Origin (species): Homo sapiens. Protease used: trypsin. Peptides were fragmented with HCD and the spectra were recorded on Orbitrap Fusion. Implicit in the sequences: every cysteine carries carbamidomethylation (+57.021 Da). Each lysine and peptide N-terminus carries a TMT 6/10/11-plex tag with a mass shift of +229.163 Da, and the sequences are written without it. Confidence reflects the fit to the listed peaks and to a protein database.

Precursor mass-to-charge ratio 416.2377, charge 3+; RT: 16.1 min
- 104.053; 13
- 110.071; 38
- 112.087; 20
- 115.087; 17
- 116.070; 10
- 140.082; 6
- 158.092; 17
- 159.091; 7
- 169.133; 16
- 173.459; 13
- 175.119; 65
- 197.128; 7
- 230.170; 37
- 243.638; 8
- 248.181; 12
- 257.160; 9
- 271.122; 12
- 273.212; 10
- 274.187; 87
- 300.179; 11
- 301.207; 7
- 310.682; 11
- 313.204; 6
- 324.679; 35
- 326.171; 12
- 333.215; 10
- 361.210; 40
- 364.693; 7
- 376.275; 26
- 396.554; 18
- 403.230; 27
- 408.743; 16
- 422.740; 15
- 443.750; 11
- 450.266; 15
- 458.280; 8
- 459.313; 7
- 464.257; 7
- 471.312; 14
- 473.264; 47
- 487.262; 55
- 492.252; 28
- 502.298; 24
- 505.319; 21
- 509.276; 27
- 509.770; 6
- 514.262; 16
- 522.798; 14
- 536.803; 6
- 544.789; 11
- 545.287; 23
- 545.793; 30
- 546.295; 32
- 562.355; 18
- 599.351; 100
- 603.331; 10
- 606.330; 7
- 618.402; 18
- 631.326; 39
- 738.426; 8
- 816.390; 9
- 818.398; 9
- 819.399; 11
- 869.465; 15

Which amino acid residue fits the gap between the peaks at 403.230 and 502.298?
A difference of 99.068 is observed; it matches valine (V), residue mass 99.068.

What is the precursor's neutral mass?
Evaluating 3 × (m/z − 1.00728) gives 1245.691 Da.

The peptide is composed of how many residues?
Its length is 8 residues.

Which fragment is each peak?
  175.119 y1
  274.187 y2
  403.230 y3
  502.298 y4
  599.351 y5
  300.179 y5²⁺
  443.750 y7²⁺
  361.210 b1
  492.252 b2
  324.679 b3²⁺
  422.740 b5²⁺
  487.262 b6²⁺
  158.092 y1-NH3
  257.160 y2-NH3
  738.426 y6-NH3
  869.465 y7-NH3
  631.326 b3-NH3
  364.693 b4-NH3²⁺
  333.215 a1
  464.257 a2
  169.133 internal PV-CO
  197.128 internal PV
  326.171 internal PVE
  104.053 M immonium
  112.087 R-NH3 immonium
  230.170 cleaved tag

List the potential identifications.
  MMRPVEVR | 99%

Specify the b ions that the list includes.
b1, b2, b3, b5 and b6.

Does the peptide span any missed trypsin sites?
No, none.

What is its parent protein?
Dynein regulatory complex subunit 7 (DRC7, Q8IY82), residues 31 to 38.